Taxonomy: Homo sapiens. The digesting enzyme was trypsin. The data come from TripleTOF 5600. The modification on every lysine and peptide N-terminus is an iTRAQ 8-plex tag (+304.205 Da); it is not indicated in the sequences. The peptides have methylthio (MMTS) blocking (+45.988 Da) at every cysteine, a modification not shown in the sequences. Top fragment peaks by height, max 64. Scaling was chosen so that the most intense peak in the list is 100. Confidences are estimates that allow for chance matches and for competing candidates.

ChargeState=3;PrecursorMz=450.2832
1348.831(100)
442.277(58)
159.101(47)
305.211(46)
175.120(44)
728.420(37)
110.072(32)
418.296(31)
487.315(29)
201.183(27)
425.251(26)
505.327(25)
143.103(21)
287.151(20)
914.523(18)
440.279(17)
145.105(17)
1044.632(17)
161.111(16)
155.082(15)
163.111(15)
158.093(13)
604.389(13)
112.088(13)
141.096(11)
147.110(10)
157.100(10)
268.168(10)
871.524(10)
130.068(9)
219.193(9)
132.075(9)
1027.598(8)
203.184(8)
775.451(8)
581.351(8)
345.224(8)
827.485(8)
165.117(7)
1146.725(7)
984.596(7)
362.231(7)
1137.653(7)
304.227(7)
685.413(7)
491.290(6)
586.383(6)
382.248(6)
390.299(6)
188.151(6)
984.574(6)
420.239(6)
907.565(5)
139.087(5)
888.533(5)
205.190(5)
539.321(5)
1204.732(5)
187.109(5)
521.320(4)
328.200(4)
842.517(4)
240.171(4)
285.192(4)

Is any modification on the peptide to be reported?
No, nothing to report.

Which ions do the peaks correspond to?
| m/z | ion |
|---|---|
| 112.09 | imm(R-NH3) |
| 158.09 | y_1-NH3 |
| 175.12 | y_1 |
| 268.17 | internal-PGL |
| 305.21 | whole tag |
| 328.20 | y_3-NH3 |
| 345.22 | y_3 |
| 390.30 | a_1 |
| 418.30 | b_1 |
| 425.25 | y_4-NH3 |
| 442.28 | y_4 |
| 487.32 | b_2-H2O |
| 505.33 | b_2 |
| 581.35 | y_5-NH3 |
| 586.38 | b_3-H2O |
| 604.39 | b_3 |
| 728.42 | y_6-NH3 |
| 827.49 | y_7-NH3 |
| 907.57 | b_5 |
| 914.52 | y_8-NH3 |
| 1348.83 | precursor |

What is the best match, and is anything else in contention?
ISVFRPGLR
Reliability: 0.99
Competing matches: n/a

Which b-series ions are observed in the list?
b1, b2, b3 and b5.

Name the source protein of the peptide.
Single-stranded DNA-binding protein, mitochondrial (SSBP1, Q04837), residues 87 to 95.

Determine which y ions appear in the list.
y1, y3 and y4.

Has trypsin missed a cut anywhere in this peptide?
None present.